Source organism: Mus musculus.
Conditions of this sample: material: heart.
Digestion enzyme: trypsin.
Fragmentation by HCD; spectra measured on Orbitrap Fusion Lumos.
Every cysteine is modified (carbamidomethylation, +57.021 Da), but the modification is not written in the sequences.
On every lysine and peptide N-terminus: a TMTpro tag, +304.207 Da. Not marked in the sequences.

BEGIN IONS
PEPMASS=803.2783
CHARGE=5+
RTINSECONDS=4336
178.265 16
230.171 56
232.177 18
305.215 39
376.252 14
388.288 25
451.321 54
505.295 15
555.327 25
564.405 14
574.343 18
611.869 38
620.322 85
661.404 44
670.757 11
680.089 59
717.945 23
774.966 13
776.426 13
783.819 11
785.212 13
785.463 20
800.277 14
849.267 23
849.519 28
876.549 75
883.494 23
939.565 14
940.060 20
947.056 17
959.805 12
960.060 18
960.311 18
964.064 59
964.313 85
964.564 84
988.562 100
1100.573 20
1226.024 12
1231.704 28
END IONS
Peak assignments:
y1 451.32
y2 564.41
y5 876.55
y7(2+) 574.34
y10(2+) 776.43
y12(2+) 883.49
y14(2+) 988.56
b1 376.25
b2 505.30
tag ion 305.22
Best hit: AENGKLVINGKPITIFQERDPTNIK
P(correct): 90%
Other possibilities: none in contention
Theoretical neutral mass: 4011.3627 Da
Error: -1.9 ppm
Cleavages seen: 9 of 24
Precursor neutral mass: 4011.355 Da